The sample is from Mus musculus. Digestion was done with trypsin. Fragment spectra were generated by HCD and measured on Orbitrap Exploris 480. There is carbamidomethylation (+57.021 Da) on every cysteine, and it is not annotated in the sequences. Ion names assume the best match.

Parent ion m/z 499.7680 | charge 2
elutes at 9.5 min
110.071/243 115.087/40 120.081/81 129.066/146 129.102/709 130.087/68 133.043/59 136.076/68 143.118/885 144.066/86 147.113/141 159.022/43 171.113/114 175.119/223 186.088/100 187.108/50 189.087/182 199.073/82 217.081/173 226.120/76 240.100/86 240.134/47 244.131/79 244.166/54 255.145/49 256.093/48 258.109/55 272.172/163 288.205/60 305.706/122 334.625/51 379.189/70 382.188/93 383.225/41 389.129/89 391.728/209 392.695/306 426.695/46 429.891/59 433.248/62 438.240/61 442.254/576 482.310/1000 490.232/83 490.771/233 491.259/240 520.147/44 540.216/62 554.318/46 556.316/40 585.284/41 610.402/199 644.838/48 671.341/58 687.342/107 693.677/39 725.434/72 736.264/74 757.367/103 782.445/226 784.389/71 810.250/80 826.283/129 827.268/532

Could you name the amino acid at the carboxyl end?
Residue: arginine (R).

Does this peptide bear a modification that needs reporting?
No, none.

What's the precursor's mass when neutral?
The value is 997.521 Da, the product of (m/z − 1.00728) and 2.

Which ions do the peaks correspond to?
y1+ = 175.119, y2+ = 272.172, y4+ = 482.310, y5+ = 610.402, y5++ = 305.706, y6+ = 725.434, y7+ = 782.445, y7++ = 391.728, y8++ = 442.254, b2+ = 217.081, b4+ = 389.129, y2-NH3+ = 255.145, y8-H2O++ = 433.248, b2-H2O+ = 199.073, b3-H2O+ = 256.093, a2+ = 189.087, precursor-H2O++ = 490.771, precursor-NH3++ = 491.259, int DK = 244.131

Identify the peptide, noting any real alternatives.
DTGDKPIPR, 0.99

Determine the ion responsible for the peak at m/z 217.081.
Assignment for m/z 217.081: b2+, i.e. the first 2 residues (DT), charge 1+.

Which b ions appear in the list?
b2 and b4.

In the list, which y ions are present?
y1, y2, y4, y5, y6, y7 and y8.